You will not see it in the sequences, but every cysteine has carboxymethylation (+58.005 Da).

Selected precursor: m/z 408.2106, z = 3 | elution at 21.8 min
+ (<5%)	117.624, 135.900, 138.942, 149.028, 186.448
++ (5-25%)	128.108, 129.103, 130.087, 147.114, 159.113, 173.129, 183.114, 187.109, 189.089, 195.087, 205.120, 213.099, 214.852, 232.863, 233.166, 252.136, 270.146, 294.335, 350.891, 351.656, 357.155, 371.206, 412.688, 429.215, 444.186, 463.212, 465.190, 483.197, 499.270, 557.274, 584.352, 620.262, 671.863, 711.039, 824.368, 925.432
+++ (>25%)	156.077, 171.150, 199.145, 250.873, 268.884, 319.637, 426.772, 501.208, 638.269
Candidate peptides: {"VVVTSVHGSGSGH": 0.99}
Modifications: none | Elemental formula: C51H83N17O18 | Neutral mass: 1221.610 Da | Order not fixed by the main ion series: S5-V6, G10-S11
Fragment annotation: {"156.077": "y1", "159.113": "int(SV-CO)", "171.150": "a2", "187.109": "int(SV)", "189.089": "int(TS)", "195.087": "y2-H2O", "199.145": "b2", "213.099": "y2", "319.637": "y7++", "357.155": "y4", "412.688": "y9++", "444.186": "y5", "463.212": "y10++", "483.197": "y6-H2O", "501.208": "y6", "620.262": "y7-H2O", "638.269": "y7", "824.368": "y9"}

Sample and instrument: Sample from Mytilus edulis. Protein cleavage by trypsin. The instrument used was Orbitrap Fusion.